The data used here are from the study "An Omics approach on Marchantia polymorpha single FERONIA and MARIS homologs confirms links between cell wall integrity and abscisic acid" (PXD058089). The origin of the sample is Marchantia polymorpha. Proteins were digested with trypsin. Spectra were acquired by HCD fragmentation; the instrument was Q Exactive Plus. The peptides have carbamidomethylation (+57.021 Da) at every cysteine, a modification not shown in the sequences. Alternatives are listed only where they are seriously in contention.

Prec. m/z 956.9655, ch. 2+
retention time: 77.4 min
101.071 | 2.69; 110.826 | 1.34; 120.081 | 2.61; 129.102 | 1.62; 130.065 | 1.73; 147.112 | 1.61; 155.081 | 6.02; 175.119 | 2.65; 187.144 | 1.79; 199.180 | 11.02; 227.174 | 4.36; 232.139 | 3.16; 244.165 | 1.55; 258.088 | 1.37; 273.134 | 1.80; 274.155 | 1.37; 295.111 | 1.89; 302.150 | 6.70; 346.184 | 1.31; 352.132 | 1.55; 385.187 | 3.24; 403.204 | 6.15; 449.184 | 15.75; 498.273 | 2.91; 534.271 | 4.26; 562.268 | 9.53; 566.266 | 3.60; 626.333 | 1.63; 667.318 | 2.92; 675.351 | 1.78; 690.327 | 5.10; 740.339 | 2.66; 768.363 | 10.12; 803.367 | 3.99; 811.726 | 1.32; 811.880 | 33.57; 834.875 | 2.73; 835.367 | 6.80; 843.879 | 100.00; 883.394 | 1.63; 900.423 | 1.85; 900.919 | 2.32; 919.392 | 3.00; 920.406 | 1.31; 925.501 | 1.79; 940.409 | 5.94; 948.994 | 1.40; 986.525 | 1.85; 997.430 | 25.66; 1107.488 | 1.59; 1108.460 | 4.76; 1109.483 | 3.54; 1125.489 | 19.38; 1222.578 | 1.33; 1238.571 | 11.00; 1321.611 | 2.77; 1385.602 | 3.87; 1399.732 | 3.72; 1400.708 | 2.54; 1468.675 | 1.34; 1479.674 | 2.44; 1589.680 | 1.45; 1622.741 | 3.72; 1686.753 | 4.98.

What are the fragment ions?
175.119 y1, 232.139 y2, 346.184 y3, 403.204 y4, 566.266 y5, 667.318 y6, 768.363 y7, 883.394 y8, 940.409 y9, 997.430 y10, 1125.489 y11, 1238.571 y12, 1385.602 y13, 1686.753 y16, 843.879 y16²⁺, 900.423 y17²⁺, 227.174 b2, 675.351 b6, 1107.488 y11-H2O, 1108.460 y11-NH3, 1321.611 y13-CH4SO, 1468.675 y14-CH4SO, 811.880 y16-CH4SO²⁺, 834.875 y16-H2O²⁺, 835.367 y16-NH3²⁺, 199.180 a2, 155.081 PG internal, 295.111 FM(+15.99) internal, 302.150 PGF internal, 352.132 GFM(+15.99) internal, 449.184 PGFM(+15.99) internal, 562.268 PGFM(+15.99)I internal, 690.327 PGFM(+15.99)IQ internal, 101.071 Q immonium, 120.081 F immonium, 900.919 y17²⁺ iso1

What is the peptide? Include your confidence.
IIPGFM(+15.99)IQGGDTTYGNGR
Match confidence: almost certain, 99%

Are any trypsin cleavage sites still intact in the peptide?
None were missed.

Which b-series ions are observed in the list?
b2 and b6.

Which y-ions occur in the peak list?
y1, y2, y3, y4, y5, y6, y7, y8, y9, y10, y11, y12, y13, y16 and y17.